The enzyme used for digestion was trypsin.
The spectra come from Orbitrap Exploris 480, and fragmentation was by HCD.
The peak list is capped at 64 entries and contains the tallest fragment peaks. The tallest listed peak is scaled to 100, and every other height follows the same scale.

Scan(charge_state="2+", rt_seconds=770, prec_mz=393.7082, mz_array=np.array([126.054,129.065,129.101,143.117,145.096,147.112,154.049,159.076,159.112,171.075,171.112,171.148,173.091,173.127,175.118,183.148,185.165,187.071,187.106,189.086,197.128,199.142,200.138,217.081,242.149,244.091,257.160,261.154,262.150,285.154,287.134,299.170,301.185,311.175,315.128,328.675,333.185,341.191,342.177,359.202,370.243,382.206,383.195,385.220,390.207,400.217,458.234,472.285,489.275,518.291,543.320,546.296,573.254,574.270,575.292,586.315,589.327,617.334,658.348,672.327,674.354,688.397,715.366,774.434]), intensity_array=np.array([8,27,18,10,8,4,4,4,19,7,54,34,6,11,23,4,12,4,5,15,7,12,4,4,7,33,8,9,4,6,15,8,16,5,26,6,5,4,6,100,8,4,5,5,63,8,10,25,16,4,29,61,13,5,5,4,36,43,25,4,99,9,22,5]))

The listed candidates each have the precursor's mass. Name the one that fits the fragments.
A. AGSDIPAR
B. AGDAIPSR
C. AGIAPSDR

Selected: B, AGDAIPSR.

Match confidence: almost certain, 99%
Marked peaks: 129.065 (b2), 175.118 (y1), 244.091 (b3), 262.150 (y2), 287.134 (a4), 315.128 (b4), 341.191 (y3-H2O), 342.177 (y3-NH3), 359.202 (y3), 472.285 (y4), 543.320 (y5), 658.348 (y6), 715.366 (y7)